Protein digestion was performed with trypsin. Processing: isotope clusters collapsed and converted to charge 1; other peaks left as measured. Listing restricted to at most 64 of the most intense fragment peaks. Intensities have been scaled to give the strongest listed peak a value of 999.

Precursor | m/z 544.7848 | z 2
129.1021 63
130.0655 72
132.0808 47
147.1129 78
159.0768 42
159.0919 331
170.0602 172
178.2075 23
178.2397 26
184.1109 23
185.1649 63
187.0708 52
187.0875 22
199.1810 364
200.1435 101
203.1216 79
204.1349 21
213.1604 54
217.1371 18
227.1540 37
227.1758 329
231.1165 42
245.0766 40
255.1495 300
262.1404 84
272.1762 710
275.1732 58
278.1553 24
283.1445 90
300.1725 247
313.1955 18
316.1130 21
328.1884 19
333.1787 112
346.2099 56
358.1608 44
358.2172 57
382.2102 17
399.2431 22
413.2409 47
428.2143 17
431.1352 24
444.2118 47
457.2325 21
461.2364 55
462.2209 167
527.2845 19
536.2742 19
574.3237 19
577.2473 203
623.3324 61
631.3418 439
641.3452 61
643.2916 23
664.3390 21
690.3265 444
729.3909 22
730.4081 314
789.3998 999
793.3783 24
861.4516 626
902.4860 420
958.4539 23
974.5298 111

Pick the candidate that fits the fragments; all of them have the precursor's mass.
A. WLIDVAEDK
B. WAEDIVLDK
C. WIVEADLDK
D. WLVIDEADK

Answer: D
b and y ions matched to peaks: 6 for A, 3 for B, 7 for C and 10 for D.

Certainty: 0.99
Ions assigned: 147.1129 [y1], 262.1404 [y2], 333.1787 [y3], 462.2209 [y4], 577.2473 [y5], 690.3265 [y6], 789.3998 [y7], 902.4860 [y8], 300.1725 [b2], 399.2431 [b3], 129.1021 [y1-H2O], 444.2118 [y4-H2O], 272.1762 [a2], 536.2742 [precursor-NH3²⁺], 159.0768 [internal-AD-CO], 185.1649 [internal-LV-CO], 187.0708 [internal-AD], 213.1604 [internal-LV], 245.0766 [internal-DE], 316.1130 [internal-DEA], 328.1884 [internal-VID], 358.1608 [internal-IDE], 457.2325 [internal-VIDE], 159.0919 [imm. W]